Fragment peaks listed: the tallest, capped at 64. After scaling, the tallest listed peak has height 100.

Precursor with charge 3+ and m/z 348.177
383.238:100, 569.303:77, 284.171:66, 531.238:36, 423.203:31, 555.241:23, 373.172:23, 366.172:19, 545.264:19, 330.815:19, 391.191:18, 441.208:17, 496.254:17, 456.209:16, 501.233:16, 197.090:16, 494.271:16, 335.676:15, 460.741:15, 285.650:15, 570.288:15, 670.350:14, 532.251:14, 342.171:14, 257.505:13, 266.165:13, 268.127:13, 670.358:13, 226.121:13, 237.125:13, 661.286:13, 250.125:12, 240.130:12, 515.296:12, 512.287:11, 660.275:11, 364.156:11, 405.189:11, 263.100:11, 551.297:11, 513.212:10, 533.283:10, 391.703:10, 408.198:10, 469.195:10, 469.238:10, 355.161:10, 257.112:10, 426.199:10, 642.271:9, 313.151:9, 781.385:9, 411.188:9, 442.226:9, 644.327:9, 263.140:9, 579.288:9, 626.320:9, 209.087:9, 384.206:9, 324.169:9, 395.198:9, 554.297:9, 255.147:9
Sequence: DKETGEVHK, 99%
Mods: none | Elemental formula: C43H71N13O17 | Calculated mass: 1041.5091 Da | Intensity explained: 45% | Protein's organism: Candidatus Lokiarchaeum | Observed mass: 1041.509 Da
Fragment assignments: y3 at 383.24, y5 at 569.30, y2 at 284.17, b5 at 531.24, b3 at 373.17, y7-18^2 at 391.19, b4-18 at 456.21, y4-18 at 494.27, y6^2 at 335.68, y6 at 670.35, precursor-18^3 at 342.17, b2-18 at 226.12, y4 at 512.29, b6 at 660.28, y5-18 at 551.30, b3-18 at 355.16, b6-18 at 642.27, y7-18 at 781.39

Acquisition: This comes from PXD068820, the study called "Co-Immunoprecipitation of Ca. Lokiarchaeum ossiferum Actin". The biological material was derived from Candidatus Lokiarchaeum ossiferum. Sample details: material: formaldehyde-crosslinked cell lysate; treatment: anti-Lokiactin antibody pull-down; extract: immunoprecipitation, on-bead digest. The protease here was trypsin. What were the spectra measured on? timsTOF HT.